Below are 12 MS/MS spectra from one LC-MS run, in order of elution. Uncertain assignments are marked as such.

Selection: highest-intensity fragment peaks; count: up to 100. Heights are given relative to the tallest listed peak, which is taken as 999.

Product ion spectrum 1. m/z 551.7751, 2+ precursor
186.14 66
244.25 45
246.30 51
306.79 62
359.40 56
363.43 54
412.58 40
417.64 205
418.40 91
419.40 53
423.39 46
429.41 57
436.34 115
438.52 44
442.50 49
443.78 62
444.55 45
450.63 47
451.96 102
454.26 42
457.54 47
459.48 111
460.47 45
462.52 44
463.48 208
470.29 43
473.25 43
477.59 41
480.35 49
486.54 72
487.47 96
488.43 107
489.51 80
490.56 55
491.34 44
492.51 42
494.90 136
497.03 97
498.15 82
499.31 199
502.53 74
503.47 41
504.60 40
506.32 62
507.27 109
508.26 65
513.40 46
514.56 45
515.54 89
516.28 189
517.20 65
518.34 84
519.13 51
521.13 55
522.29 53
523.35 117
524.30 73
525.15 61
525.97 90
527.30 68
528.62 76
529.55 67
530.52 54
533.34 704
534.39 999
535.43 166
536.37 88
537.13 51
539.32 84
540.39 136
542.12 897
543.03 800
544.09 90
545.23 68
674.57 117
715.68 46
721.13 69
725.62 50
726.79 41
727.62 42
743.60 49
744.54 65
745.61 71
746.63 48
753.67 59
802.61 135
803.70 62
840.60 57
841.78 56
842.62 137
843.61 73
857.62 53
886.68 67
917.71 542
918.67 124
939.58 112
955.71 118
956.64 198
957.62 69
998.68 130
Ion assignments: -
Top candidate: no reliable match

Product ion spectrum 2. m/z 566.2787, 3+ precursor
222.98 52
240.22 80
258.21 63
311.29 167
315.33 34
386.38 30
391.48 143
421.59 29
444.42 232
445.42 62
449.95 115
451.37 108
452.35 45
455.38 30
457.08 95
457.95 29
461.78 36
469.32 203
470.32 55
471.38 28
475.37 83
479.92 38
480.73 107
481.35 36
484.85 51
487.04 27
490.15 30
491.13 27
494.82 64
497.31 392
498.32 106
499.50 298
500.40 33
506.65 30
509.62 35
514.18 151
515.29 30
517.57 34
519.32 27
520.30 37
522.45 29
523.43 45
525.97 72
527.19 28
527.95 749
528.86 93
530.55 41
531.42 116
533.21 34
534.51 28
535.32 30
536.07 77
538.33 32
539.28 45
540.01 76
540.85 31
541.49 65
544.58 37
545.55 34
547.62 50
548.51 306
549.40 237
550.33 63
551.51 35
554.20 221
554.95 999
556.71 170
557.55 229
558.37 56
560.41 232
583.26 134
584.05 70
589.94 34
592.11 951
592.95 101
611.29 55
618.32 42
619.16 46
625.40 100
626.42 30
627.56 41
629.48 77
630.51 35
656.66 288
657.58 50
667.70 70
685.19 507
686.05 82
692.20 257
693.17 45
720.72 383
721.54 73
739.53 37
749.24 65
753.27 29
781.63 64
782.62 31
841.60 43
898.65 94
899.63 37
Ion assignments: -
Top candidate: no reliable match

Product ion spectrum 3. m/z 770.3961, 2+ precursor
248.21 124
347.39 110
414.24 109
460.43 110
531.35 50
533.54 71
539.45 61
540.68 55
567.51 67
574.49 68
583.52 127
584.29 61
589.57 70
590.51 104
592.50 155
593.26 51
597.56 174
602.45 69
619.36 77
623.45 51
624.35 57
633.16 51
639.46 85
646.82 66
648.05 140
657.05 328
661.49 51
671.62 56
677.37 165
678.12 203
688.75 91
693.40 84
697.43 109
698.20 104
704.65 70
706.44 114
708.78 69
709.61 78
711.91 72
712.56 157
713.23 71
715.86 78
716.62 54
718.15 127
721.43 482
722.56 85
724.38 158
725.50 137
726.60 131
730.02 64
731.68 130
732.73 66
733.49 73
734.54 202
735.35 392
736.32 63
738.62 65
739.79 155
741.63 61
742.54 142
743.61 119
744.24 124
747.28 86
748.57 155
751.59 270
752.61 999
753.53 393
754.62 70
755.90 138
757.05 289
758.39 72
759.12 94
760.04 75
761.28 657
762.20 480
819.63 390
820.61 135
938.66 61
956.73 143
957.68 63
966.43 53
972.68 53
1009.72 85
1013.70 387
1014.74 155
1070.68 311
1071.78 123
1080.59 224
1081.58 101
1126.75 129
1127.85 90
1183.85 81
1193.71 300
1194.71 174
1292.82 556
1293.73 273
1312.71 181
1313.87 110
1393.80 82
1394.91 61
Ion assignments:
| m/z | ion |
|---|---|
| 248.21 | y2 |
| 347.39 | y3 |
| 460.43 | y4 |
| 531.35 | y5 |
| 602.45 | y6 |
| 819.63 | y8 |
| 956.73 | y9 |
| 1013.70 | y10 |
| 1126.75 | y11 |
| 1312.71 | y12 |
| 657.05 | y12 2+ |
| 414.24 | b3 |
| 721.43 | b6 |
| 1009.72 | b9 |
| 1080.59 | b10 |
| 1193.71 | b11 |
| 597.56 | b11 2+ |
| 1292.82 | b12 |
| 1393.80 | b13 |
| 567.51 | b5-NH3 |
| 693.40 | a6 |
| 761.28 | prec-H2O 2+ |
| 722.56 | b6 isotope |
| 820.61 | y8 isotope |
| 957.68 | y9 isotope |
| 1014.74 | y10 isotope |
| 1081.58 | b10 isotope |
| 1127.85 | y11 isotope |
| 1194.71 | b11 isotope |
| 1293.73 | b12 isotope |
| 1313.87 | y12 isotope |
| 1394.91 | b13 isotope |
Top candidate: VQE(+57.02)LGHGC(+57.02)AALVTK
Assignment confidence: long shot, 35%
Runners-up: another sequence or form (likely, 65%)

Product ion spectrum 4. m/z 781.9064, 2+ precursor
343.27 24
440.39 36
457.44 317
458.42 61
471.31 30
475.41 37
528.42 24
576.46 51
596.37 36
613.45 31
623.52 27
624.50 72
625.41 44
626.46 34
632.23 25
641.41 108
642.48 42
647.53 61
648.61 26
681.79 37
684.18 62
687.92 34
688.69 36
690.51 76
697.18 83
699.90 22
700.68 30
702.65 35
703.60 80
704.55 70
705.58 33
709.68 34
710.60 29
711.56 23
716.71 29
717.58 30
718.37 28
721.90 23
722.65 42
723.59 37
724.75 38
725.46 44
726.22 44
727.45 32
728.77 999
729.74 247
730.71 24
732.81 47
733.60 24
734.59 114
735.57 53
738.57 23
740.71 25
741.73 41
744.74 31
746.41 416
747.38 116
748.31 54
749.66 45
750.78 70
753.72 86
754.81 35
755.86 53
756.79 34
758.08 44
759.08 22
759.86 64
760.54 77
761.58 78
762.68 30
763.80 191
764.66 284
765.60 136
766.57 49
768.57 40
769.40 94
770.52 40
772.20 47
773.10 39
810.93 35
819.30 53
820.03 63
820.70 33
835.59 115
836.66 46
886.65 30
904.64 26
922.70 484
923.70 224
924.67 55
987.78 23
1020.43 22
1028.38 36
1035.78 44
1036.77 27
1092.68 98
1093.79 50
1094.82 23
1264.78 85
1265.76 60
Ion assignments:
| m/z | ion |
|---|---|
| 475.41 | y4 |
| 576.46 | y5 |
| 647.53 | y6 |
| 734.59 | y7 |
| 835.59 | y8 |
| 922.70 | y9 |
| 1035.78 | y10 |
| 1092.68 | y11 |
| 1264.78 | y12 |
| 697.18 | y13 2+ |
| 471.31 | b4 |
| 528.42 | b5 |
| 641.41 | b6 |
| 457.44 | y4-H2O |
| 904.64 | y9-H2O |
| 623.52 | b6-H2O |
| 613.45 | a6 |
| 642.48 | b6 isotope |
| 648.61 | y6 isotope |
| 735.57 | y7 isotope |
| 836.66 | y8 isotope |
| 923.70 | y9 isotope |
| 1036.77 | y10 isotope |
| 1093.79 | y11 isotope |
| 1265.76 | y12 isotope |
Top candidate: IGQD(+57.02)GISTSATTNLK
Assignment confidence: very likely, 85%
Runners-up: another sequence or form (long shot, 15%)
Formula: C64H111N19O26; Matched intensity: 30%; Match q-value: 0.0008

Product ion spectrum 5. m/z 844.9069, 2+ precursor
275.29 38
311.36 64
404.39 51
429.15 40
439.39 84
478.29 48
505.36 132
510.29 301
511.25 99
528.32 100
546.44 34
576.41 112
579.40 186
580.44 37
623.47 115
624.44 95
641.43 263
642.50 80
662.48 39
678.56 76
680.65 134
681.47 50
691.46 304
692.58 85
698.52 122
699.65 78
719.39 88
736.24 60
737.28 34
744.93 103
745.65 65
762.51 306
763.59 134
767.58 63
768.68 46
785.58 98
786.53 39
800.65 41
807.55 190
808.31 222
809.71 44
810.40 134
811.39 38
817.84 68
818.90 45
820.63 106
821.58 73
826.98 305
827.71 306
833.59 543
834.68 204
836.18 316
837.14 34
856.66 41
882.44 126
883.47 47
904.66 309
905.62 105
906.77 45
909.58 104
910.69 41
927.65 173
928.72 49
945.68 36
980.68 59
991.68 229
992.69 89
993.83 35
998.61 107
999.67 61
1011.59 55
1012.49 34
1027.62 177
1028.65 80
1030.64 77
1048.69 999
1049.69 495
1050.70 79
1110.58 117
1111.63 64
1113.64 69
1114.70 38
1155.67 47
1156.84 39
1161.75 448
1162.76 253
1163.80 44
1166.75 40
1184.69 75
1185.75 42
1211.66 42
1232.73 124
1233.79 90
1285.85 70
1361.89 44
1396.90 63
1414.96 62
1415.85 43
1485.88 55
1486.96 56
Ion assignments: -
Top candidate: unknown

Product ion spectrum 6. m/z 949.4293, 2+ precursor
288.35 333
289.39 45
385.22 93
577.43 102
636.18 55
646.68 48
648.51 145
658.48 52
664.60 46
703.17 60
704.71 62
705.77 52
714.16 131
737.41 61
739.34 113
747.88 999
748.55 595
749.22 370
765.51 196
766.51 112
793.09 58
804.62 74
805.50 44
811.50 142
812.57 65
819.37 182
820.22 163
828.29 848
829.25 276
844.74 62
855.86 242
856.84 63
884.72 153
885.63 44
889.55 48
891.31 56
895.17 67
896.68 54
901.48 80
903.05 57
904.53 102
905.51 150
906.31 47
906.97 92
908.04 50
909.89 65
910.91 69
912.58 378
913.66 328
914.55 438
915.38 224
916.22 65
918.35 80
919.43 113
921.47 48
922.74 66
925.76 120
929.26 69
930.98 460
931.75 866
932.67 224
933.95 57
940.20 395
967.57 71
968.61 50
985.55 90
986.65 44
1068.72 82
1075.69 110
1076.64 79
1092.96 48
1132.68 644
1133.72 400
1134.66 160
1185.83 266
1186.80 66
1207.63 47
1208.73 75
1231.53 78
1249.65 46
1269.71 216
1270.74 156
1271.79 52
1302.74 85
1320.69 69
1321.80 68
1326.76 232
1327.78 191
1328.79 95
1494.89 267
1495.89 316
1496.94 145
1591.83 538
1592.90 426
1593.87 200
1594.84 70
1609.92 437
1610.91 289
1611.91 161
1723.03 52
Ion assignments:
| m/z | ion |
|---|---|
| 288.35 | y2 |
| 577.43 | y5 |
| 648.51 | y6 |
| 811.50 | y7 |
| 912.58 | y8 |
| 1075.69 | y9 |
| 1132.68 | y10 |
| 1269.71 | y11 |
| 1326.76 | y12 |
| 1494.89 | y14 |
| 828.29 | y15 2+ |
| 884.72 | y16 2+ |
| 765.51 | b7 |
| 985.55 | b9 |
| 1249.65 | b11 |
| 1320.69 | b12 |
| 1609.92 | b15 |
| 385.22 | b3-H2O |
| 804.62 | b8-H2O |
| 967.57 | b9-H2O |
| 1302.74 | b12-H2O |
| 1591.83 | b15-H2O |
| 737.41 | a7 |
| 747.88 | y14 2+ or b14 2+ |
| 940.20 | prec-H2O 2+ |
| 766.51 | b7 isotope |
| 805.50 | b8-H2O isotope |
| 812.57 | y7 isotope |
| 968.61 | b9-H2O isotope |
| 986.65 | b9 isotope |
| 1076.64 | y9 isotope |
| 1133.72 | y10 isotope |
| 1270.74 | y11 isotope |
| 1321.80 | b12 isotope |
| 1327.78 | y12 isotope |
| 1592.90 | b15-H2O isotope |
| 1610.91 | b15 isotope |
Top candidate: EIC(+57.02)PAGHGYTYASSDIR isolated at M+1
Assignment confidence: very likely, 90%
Formula: C81H121N23O28S; Matched intensity: 50%

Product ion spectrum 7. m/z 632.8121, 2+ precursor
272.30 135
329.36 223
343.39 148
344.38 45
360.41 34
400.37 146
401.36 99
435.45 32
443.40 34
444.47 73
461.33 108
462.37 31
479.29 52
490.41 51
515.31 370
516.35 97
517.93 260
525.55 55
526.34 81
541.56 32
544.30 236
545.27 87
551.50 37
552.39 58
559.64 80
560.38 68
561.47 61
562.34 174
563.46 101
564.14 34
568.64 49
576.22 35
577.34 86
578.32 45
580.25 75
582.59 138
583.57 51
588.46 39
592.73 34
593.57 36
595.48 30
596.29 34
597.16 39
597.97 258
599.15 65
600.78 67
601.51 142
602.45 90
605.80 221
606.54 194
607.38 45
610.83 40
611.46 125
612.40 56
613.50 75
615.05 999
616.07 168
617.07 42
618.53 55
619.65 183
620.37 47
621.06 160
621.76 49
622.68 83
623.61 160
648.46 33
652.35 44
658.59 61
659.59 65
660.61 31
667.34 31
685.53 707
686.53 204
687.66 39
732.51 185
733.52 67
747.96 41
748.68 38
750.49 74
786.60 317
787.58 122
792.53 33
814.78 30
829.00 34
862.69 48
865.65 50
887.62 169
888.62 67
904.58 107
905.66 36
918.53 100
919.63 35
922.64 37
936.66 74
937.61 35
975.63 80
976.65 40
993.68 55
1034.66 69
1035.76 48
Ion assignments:
| m/z | ion |
|---|---|
| 272.30 | y2 |
| 343.39 | y3 |
| 515.31 | y4 |
| 685.53 | y6 |
| 786.60 | y7 |
| 887.62 | y8 |
| 1034.66 | y9 |
| 517.93 | y9 2+ |
| 479.29 | b4 |
| 750.49 | b7 |
| 922.64 | b8 |
| 993.68 | b9 |
| 611.46 | y5-NH3 |
| 461.33 | b4-H2O |
| 562.34 | b5-H2O |
| 732.51 | b7-H2O |
| 904.58 | b8-H2O |
| 975.63 | b9-H2O |
| 462.37 | b4-H2O isotope |
| 516.35 | y4 isotope |
| 612.40 | y5-NH3 isotope |
| 686.53 | y6 isotope |
| 733.52 | b7-H2O isotope |
| 787.58 | y7 isotope |
| 888.62 | y8 isotope |
| 905.66 | b8-H2O isotope |
| 976.65 | b9-H2O isotope |
| 1035.76 | y9 isotope |
Top candidate: ETFTTGLD(+57.02)APR
Assignment confidence: likely, 70%
Runners-up: another sequence or form (long shot, 30%)

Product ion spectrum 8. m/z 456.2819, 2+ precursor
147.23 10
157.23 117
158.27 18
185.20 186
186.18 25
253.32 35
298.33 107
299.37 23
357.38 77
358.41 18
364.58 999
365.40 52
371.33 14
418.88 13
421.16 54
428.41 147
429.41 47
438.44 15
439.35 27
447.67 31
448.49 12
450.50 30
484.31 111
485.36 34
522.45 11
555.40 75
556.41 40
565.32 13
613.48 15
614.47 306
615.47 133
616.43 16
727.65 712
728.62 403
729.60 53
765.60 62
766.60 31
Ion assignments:
| m/z | ion |
|---|---|
| 147.23 | y1 |
| 357.38 | y3 |
| 428.41 | y4 |
| 614.47 | y5 |
| 727.65 | y6 |
| 364.58 | y6 2+ |
| 185.20 | b2 |
| 298.33 | b3 |
| 484.31 | b4 |
| 555.40 | b5 |
| 765.60 | b7 |
| 157.23 | a2 |
| 358.41 | y3 isotope |
| 429.41 | y4 isotope |
| 485.36 | b4 isotope |
| 615.47 | y5 isotope |
| 728.62 | y6 isotope |
| 766.60 | b7 isotope |
Top candidate: ALLE(+57.02)APLK
Assignment confidence: very likely, 90%
Formula: C42H74N10O12; Matched intensity: 88%; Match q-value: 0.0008

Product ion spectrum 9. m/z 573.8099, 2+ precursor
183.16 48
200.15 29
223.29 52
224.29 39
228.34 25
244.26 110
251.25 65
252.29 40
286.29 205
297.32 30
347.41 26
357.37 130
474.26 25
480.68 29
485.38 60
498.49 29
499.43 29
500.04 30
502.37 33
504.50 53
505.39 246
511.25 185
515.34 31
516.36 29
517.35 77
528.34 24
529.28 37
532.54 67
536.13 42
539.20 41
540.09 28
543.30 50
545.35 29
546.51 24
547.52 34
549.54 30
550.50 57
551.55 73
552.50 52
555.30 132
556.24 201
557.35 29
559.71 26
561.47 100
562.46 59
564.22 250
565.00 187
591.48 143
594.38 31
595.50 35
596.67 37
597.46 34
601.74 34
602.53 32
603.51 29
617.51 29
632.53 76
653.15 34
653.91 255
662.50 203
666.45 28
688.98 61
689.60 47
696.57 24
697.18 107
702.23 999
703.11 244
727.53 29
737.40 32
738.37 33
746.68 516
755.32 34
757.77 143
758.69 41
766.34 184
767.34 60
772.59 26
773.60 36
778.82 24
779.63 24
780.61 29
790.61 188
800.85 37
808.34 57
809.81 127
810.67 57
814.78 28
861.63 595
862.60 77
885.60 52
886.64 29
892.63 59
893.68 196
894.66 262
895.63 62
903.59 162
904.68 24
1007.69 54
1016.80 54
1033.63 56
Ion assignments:
| m/z | ion |
|---|---|
| 244.26 | y2 |
| 504.50 | y4 |
| 591.48 | y5 |
| 662.50 | y6 |
| 790.61 | y7 |
| 861.63 | y8 |
| 1033.63 | y9 |
| 286.29 | b2 |
| 485.38 | b4 |
| 556.24 | b5 |
| 903.59 | b8 |
| 885.60 | b8-H2O |
| 357.37 | y3 or b3 |
| 557.35 | b5 isotope |
| 862.60 | y8 isotope |
| 904.68 | b8 isotope |
Top candidate: LD(+57.02)AQASFLPK
Assignment confidence: very likely, 90%
Formula: C52H83N13O16; Matched intensity: 25%; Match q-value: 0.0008

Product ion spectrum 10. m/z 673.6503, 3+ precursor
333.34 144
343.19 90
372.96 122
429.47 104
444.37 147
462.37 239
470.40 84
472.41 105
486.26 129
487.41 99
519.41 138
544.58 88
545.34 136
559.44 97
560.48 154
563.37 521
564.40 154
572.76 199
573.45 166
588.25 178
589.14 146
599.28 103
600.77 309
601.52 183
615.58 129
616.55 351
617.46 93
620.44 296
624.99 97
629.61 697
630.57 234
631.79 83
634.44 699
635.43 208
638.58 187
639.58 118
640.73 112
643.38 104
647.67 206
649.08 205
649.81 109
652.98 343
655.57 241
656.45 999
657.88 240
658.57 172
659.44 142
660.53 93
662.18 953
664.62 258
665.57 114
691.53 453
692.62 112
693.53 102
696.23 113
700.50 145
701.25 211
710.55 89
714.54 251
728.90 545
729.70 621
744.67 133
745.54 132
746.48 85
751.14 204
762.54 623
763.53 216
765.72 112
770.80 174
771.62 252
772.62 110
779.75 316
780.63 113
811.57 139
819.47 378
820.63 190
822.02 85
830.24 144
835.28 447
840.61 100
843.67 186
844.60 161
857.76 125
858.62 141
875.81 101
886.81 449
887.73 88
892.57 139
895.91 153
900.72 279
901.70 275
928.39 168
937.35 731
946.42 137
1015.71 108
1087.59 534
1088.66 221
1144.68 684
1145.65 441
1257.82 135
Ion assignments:
| m/z | ion |
|---|---|
| 333.34 | y3 |
| 462.37 | y4 |
| 563.37 | y5 |
| 634.44 | y6 |
| 762.54 | y7 |
| 560.48 | y10 2+ |
| 472.41 | b4 |
| 714.54 | b6 |
| 1144.68 | b9 |
| 1257.82 | b10 |
| 629.61 | b10 2+ |
| 728.90 | b12 2+ |
| 779.75 | b13 2+ |
| 937.35 | b16 2+ |
| 835.28 | b14-H2O 2+ |
| 444.37 | y4-H2O or a4 |
| 564.40 | y5 isotope |
| 635.43 | y6 isotope |
| 763.53 | y7 isotope |
| 1145.65 | b9 isotope |
Top candidate: TQLEELE(+57.02)DELQATEDAK
Assignment confidence: long shot, 35%
Runners-up: TQLEELED(+57.02)ELQATEDAK (long shot, 15%); TQLEE(+57.02)LEDELQATEDAK (long shot, 10%); TQLEELEDE(+57.02)LQATEDAK (long shot, 10%); another sequence or form (long shot, 30%)

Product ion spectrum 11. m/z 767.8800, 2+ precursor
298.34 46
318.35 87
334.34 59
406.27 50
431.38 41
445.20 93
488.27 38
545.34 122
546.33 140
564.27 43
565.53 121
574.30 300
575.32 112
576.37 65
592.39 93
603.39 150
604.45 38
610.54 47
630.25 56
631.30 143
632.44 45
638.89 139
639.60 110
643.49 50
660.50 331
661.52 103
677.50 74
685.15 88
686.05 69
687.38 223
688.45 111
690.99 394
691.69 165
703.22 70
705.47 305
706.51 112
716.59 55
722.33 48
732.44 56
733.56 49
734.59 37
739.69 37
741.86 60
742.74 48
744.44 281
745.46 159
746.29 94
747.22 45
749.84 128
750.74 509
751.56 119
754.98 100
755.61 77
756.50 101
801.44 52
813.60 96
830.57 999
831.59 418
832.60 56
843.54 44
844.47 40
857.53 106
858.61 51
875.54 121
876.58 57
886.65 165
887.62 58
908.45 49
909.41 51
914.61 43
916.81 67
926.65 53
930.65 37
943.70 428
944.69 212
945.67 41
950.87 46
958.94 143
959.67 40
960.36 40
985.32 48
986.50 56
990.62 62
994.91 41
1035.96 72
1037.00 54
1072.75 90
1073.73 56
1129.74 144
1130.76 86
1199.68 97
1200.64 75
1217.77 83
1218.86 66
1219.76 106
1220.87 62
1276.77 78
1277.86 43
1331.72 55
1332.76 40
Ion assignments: -
Top candidate: no peptide assigned

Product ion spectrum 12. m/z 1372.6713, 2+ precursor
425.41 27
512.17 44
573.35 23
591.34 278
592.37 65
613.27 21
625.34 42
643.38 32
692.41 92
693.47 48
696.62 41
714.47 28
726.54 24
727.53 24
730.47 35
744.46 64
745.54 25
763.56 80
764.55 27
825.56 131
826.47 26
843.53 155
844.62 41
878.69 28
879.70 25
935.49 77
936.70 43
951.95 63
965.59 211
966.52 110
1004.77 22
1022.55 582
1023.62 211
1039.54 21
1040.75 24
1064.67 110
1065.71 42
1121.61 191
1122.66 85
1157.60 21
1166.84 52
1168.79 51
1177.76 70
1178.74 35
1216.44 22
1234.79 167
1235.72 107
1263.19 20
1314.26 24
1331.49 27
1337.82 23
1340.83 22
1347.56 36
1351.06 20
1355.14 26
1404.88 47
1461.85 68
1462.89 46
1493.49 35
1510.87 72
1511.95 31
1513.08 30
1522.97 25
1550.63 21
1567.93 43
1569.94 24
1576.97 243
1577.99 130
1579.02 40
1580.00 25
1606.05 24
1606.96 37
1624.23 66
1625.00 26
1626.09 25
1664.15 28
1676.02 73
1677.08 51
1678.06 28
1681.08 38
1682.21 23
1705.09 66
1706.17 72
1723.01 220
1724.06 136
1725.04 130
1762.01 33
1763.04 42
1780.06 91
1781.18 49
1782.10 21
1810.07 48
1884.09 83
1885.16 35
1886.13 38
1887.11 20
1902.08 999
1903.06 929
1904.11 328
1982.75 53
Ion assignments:
| m/z | ion |
|---|---|
| 591.34 | y5 |
| 692.41 | y6 |
| 763.56 | y7 |
| 935.49 | y8 |
| 1022.55 | y9 |
| 1121.61 | y10 |
| 1234.79 | y11 |
| 1461.85 | y13 |
| 1576.97 | y14 |
| 1676.02 | y15 |
| 1902.08 | y17 |
| 643.38 | b6 |
| 714.47 | b7 |
| 843.53 | b8 |
| 1168.79 | b11 |
| 1510.87 | b14 |
| 1723.01 | b16 |
| 1810.07 | b17 |
| 573.35 | y5-H2O |
| 1884.09 | y17-H2O |
| 625.34 | b6-H2O |
| 825.56 | b8-H2O |
| 1606.96 | b15-NH3 |
| 592.37 | y5 isotope |
| 693.47 | y6 isotope |
| 764.55 | y7 isotope |
| 844.62 | b8 isotope |
| 1023.62 | y9 isotope |
| 1122.66 | y10 isotope |
| 1235.72 | y11 isotope |
| 1462.89 | y13 isotope |
| 1511.95 | b14 isotope |
| 1577.99 | y14 isotope |
| 1677.08 | y15 isotope |
| 1724.06 | b16 isotope |
| 1885.16 | y17-H2O isotope |
| 1903.06 | y17 isotope |
Top candidate: AEIVTEAEPEVDNLLVSD(+57.02)ATPDGFR
Assignment confidence: likely, 75%
Runners-up: another sequence or form (long shot, 25%)

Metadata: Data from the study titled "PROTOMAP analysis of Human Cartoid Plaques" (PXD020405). Source species: Homo sapiens. Experimental condition: material: carotid atherosclerotic plaque tissue; clinical group: carotid atherosclerosis; method: SDS-PAGE in-gel tryptic digest, label-free LC-MS/MS; fraction: gel band 1. Cleaved with trypsin. Fragmentation = CID. Fragment tolerance: 0.5 m/z.